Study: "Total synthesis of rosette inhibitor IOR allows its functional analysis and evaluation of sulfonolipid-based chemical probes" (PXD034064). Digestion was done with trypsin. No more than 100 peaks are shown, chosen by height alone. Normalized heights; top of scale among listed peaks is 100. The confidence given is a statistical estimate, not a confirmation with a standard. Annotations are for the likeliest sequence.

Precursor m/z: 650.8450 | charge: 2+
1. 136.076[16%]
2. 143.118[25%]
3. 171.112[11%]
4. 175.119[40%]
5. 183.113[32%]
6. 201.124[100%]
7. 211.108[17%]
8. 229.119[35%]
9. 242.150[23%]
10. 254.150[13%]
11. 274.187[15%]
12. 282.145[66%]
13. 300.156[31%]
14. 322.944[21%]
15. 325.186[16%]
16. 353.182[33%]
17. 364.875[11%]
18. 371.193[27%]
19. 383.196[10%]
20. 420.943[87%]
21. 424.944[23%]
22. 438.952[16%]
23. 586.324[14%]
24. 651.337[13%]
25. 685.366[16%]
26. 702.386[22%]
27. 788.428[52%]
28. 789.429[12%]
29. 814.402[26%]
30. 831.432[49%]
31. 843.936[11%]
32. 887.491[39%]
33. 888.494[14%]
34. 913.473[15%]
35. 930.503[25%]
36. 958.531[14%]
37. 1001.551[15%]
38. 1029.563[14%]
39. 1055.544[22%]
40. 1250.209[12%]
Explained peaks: 175.119 (y1 +R); 274.187 (y2 +V); 702.386 (y5 +QEK(+43.01)); 831.432 (y6 +E); 930.503 (y7 +V); 1001.551 (y8 +A); 586.324 (y10(2+) +VA); 229.119 (b2 +EV); 300.156 (b3 +A); 371.193 (b4 +A); 685.366 (y5-17); 814.402 (y6-17); 913.473 (y7-17); 1055.544 (y9-17); 211.108 (b2-18); 282.145 (b3-18); 353.182 (b4-18); 201.124 (a2); 143.118 (internal VA-28); 171.112 (internal VA); 242.150 (internal VAA)
Assignment: EVAAVEQEK(+43.01)VR - 75%; another sequence or form - 25%
Precursor neutral mass: 1299.675 Da